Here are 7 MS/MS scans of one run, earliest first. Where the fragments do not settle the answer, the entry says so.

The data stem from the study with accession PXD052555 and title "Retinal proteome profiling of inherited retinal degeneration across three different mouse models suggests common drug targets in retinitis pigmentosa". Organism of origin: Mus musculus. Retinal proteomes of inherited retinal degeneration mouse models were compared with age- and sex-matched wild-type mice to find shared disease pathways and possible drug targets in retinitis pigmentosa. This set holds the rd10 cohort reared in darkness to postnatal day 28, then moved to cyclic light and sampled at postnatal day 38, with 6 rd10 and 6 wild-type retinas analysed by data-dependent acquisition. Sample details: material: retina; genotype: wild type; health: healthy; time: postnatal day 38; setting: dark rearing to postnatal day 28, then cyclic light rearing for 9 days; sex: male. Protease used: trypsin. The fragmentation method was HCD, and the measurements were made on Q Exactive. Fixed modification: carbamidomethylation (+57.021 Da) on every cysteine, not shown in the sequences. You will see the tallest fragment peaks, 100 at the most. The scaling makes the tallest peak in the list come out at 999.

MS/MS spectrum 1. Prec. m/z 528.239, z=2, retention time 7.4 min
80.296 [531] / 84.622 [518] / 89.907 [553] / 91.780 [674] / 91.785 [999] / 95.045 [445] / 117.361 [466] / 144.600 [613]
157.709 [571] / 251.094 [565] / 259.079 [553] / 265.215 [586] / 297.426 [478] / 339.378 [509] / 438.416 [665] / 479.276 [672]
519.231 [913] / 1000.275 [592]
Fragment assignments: {"519.231": "b4"}
Proposed sequence: AWNFCTTR
Reliability: 60%
Close rivals: something else - 40%

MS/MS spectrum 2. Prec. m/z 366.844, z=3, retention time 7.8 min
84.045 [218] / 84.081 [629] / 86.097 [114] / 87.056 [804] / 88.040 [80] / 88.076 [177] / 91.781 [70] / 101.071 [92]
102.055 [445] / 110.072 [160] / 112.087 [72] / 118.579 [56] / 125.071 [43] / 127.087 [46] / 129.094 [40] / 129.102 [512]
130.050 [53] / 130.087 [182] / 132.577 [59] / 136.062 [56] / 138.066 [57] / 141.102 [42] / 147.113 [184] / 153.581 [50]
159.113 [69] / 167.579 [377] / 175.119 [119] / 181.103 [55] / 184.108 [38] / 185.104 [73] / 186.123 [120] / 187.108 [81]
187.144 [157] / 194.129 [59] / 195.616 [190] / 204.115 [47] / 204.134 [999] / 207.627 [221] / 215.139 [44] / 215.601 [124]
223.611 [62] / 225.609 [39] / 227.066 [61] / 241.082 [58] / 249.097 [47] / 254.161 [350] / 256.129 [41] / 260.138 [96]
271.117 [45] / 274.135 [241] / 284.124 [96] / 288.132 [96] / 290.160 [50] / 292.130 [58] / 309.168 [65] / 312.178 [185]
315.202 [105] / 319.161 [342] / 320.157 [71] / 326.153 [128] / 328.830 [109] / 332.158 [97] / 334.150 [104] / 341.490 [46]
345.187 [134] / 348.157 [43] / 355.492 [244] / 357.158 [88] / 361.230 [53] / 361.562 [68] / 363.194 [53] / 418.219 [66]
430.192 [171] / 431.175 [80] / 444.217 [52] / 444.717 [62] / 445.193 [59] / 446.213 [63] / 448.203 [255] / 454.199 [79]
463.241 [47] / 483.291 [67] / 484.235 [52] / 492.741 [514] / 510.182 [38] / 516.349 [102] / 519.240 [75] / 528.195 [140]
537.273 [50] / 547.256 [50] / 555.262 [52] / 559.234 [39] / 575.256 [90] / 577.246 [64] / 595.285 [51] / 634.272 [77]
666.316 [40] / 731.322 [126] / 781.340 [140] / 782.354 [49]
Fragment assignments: {"147.113": "y1", "204.134": "y2", "319.161": "y3", "448.203": "y4", "577.246": "y5", "634.272": "y6", "731.322": "y7", "444.217": "y8++", "492.741": "y9++", "328.830": "y9+++", "129.102": "y1-H2O", "130.087": "y1-NH3", "186.123": "y2-H2O", "187.108": "y2-NH3", "430.192": "y4-H2O", "431.175": "y4-NH3", "215.601": "y4-H2O++", "559.234": "y5-H2O", "357.158": "y7-H2O++", "87.056": "a1", "184.108": "a2", "284.124": "int PGE", "528.195": "int PGEED", "666.316": "int PRPGEE", "84.045": "imm E-H2O", "84.081": "imm K-NH3", "88.040": "imm D", "102.055": "imm E", "112.087": "imm R-NH3"}
Proposed sequence: NPRPGEEDGK
Reliability: 99%

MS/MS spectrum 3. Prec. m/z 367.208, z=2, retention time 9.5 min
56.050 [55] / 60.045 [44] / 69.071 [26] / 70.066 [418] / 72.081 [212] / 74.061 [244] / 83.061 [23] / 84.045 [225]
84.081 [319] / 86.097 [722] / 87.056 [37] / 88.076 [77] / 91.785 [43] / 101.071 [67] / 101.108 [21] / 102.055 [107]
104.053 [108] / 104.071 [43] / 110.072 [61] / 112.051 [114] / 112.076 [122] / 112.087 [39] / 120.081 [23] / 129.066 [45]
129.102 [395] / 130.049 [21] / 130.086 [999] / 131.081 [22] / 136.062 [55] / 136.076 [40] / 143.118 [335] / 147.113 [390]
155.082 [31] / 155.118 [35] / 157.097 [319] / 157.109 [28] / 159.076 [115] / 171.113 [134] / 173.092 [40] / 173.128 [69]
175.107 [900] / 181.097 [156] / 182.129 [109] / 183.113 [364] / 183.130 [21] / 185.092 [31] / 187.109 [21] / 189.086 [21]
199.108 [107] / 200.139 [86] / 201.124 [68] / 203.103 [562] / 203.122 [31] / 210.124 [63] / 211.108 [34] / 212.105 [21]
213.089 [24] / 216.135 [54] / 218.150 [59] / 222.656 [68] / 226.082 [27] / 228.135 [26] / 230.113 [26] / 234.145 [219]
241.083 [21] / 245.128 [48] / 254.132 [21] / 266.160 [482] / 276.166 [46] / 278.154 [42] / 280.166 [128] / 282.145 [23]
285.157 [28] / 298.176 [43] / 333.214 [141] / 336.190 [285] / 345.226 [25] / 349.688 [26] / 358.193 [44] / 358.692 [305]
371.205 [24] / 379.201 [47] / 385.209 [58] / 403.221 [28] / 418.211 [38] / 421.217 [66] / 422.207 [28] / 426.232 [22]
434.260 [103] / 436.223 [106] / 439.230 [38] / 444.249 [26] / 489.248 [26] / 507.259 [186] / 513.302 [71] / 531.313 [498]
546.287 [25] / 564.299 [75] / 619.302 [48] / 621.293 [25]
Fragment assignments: {"147.113": "y1", "234.145": "y2", "333.214": "y3", "434.260": "y4", "531.313": "y5", "266.160": "y5++", "203.103": "b2", "129.102": "y1-H2O", "130.086": "y1-NH3", "216.135": "y2-H2O", "513.302": "y5-H2O", "185.092": "b2-H2O", "282.145": "b3-H2O", "74.061": "a1", "175.107": "a2", "358.692": "precursor-NH3++", "171.113": "int TP-CO", "173.128": "int TV-CO", "181.097": "int TP-H2O", "183.113": "int TV-H2O", "187.109": "int VS", "199.108": "int TP", "201.124": "int TV", "280.166": "int PTV-H2O", "298.176": "int PTV", "385.209": "int PTVS", "60.045": "imm S", "70.066": "imm P", "72.081": "imm V", "84.081": "imm K-NH3", "101.108": "imm K"}
Proposed sequence: TTPTVSK
Reliability: 98%

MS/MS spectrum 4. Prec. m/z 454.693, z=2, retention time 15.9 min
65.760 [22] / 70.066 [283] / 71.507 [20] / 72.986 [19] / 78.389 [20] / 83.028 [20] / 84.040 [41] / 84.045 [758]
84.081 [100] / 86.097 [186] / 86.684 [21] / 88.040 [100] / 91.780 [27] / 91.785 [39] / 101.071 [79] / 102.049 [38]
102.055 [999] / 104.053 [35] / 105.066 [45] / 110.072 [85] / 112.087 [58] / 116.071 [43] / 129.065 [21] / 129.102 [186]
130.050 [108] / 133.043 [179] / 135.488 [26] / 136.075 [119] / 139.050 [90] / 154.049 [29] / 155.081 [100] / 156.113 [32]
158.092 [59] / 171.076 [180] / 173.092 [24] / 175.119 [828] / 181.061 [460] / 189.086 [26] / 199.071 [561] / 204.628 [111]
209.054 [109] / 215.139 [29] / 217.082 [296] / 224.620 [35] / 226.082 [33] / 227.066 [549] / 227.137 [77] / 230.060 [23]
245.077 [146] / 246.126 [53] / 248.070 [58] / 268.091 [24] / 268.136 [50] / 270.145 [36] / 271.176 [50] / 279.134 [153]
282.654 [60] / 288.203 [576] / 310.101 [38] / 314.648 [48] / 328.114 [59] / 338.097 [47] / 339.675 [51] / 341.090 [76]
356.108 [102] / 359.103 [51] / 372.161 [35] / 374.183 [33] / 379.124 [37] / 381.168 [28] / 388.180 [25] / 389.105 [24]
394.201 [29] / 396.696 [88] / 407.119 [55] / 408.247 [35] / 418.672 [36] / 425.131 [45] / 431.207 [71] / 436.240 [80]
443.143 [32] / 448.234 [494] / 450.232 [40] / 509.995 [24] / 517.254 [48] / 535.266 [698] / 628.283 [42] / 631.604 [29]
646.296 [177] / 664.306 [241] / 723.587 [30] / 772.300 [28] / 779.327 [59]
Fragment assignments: {"175.119": "y1", "288.203": "y2", "448.234": "y3", "535.266": "y4", "268.136": "y4++", "664.306": "y5", "779.327": "y6", "245.077": "b2", "158.092": "y1-NH3", "271.176": "y2-NH3", "431.207": "y3-NH3", "517.254": "y4-H2O", "646.296": "y5-H2O", "381.168": "y6-H2O++", "227.066": "b2-H2O", "356.108": "b3-H2O", "443.143": "b4-H2O", "102.055": "a1", "217.082": "a2", "230.060": "int SC-H2O", "248.070": "int SC", "84.045": "imm E-H2O", "86.097": "imm L/I", "88.040": "imm D", "112.087": "imm R-NH3", "133.043": "imm C(cam)"}
Proposed sequence: EDESCLR
Reliability: 99%

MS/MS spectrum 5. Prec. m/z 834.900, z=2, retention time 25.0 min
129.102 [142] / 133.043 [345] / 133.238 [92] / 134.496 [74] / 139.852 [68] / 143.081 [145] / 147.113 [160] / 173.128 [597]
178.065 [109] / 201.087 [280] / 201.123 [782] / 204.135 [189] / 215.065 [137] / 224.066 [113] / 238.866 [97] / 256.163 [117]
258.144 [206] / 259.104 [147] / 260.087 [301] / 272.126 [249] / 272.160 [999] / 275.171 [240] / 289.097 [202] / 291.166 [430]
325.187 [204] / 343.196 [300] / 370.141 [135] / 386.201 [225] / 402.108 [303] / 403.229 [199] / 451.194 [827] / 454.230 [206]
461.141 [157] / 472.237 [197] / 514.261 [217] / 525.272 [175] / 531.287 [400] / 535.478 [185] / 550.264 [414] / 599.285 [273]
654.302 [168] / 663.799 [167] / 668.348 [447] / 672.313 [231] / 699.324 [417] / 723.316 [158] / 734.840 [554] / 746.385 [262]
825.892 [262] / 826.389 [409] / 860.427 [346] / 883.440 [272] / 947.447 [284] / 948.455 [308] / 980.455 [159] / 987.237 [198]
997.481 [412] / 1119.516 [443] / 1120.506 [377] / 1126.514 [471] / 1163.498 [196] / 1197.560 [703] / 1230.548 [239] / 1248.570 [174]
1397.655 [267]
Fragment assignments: {"147.113": "y1", "275.171": "y2", "403.229": "y3", "531.287": "y4", "668.348": "y5", "883.440": "y7", "997.481": "y8", "1126.514": "y9", "1197.560": "y10", "599.285": "y10++", "663.799": "y11++", "1397.655": "y12", "699.324": "y12++", "734.840": "y13++", "201.123": "b2", "272.160": "b3", "343.196": "b4", "472.237": "b5", "672.313": "b7", "129.102": "y1-H2O", "258.144": "y2-NH3", "386.201": "y3-NH3", "514.261": "y4-NH3", "980.455": "y8-NH3", "325.187": "b4-H2O", "454.230": "b5-H2O", "525.272": "b6-H2O", "654.302": "b7-H2O", "1120.506": "b11-H2O", "1248.570": "b12-H2O", "173.128": "a2", "825.892": "precursor-H2O++", "826.389": "precursor-NH3++", "143.081": "int AA", "201.087": "int AE", "256.163": "int LAA", "272.126": "int AAE"}
Proposed sequence: SLAAEAENSQHQQQK
Reliability: 99%

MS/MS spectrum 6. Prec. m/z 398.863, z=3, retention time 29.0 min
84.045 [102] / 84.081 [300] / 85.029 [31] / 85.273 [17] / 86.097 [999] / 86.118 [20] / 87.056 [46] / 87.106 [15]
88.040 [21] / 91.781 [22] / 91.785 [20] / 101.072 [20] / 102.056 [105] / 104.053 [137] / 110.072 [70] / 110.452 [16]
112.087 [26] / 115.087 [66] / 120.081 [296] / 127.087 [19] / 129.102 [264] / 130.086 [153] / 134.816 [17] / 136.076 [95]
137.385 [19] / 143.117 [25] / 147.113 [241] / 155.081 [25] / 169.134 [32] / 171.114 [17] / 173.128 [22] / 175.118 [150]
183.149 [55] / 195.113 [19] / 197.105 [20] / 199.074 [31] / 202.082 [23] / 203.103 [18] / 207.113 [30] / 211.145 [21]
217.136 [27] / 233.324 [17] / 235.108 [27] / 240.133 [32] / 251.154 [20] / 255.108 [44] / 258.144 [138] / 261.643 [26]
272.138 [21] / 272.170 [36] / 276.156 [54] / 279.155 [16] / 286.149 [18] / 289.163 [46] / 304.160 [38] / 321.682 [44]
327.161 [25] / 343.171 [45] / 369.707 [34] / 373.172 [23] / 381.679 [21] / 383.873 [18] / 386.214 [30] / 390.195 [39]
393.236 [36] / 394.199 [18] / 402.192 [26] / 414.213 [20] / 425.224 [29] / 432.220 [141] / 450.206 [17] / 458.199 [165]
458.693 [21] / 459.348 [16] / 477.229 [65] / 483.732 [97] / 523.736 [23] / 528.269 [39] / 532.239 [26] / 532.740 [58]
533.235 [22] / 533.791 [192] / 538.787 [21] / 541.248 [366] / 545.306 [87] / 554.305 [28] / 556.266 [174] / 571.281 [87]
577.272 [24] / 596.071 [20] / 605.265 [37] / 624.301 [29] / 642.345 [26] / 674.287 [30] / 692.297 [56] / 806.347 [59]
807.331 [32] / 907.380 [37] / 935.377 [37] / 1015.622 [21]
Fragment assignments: {"147.113": "y1", "276.156": "y2", "390.195": "y3", "477.229": "y4", "624.301": "y5", "483.732": "y8++", "541.248": "y9++", "571.281": "b5", "286.149": "b5++", "129.102": "y1-H2O", "130.086": "y1-NH3", "258.144": "y2-H2O", "373.172": "y3-NH3", "532.239": "y9-H2O++", "532.740": "y9-NH3++", "202.082": "int SN", "207.113": "int FS-CO", "235.108": "int FS", "343.171": "int DRA", "458.199": "int DRAD", "84.045": "imm E-H2O", "84.081": "imm K-NH3", "86.097": "imm L/I", "87.056": "imm N", "88.040": "imm D", "102.056": "imm E", "112.087": "imm R-NH3", "120.081": "imm F"}
Proposed sequence: IDRADFSNEK
Reliability: 99%

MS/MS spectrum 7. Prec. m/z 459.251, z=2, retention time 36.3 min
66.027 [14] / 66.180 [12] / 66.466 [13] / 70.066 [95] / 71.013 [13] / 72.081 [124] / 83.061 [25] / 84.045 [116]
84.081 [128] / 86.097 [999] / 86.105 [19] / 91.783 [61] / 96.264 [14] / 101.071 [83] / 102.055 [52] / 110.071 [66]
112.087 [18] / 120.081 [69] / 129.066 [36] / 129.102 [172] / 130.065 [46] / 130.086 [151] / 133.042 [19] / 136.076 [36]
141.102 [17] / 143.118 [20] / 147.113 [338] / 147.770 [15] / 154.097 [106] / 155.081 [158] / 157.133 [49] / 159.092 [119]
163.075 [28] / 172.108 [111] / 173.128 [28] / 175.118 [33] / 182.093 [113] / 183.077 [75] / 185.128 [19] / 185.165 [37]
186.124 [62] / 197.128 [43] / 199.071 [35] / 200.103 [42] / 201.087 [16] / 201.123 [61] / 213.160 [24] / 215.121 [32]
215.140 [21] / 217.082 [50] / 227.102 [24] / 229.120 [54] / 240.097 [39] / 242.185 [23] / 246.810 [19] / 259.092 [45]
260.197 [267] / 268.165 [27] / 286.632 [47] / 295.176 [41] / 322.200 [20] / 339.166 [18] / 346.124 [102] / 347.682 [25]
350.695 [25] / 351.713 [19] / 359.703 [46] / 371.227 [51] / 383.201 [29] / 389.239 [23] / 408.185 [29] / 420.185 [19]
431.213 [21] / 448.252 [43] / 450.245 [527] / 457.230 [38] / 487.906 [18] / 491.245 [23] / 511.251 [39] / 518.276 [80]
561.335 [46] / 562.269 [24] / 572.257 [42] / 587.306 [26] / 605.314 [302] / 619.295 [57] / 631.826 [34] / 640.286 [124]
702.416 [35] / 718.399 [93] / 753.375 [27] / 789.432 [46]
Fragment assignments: {"147.113": "y1", "260.197": "y2", "389.239": "y3", "518.276": "y4", "605.314": "y5", "718.399": "y6", "359.703": "y6++", "789.432": "y7", "200.103": "b2", "129.102": "y1-H2O", "130.086": "y1-NH3", "242.185": "y2-H2O", "371.227": "y3-H2O", "587.306": "y5-H2O", "350.695": "y6-H2O++", "182.093": "b2-H2O", "183.077": "b2-NH3", "295.176": "b3-H2O", "511.251": "b5-H2O", "753.375": "b7-H2O", "101.071": "a1", "172.108": "a2", "450.245": "precursor-H2O++", "157.133": "int AL-CO", "173.128": "int LS-CO", "185.128": "int AL", "199.071": "int SE-H2O", "201.123": "int LS", "217.082": "int SE", "259.092": "int EE", "346.124": "int SEE", "84.045": "imm E-H2O", "84.081": "imm K-NH3", "86.097": "imm L/I", "102.055": "imm E"}
Proposed sequence: QALSEEIK
Reliability: 99%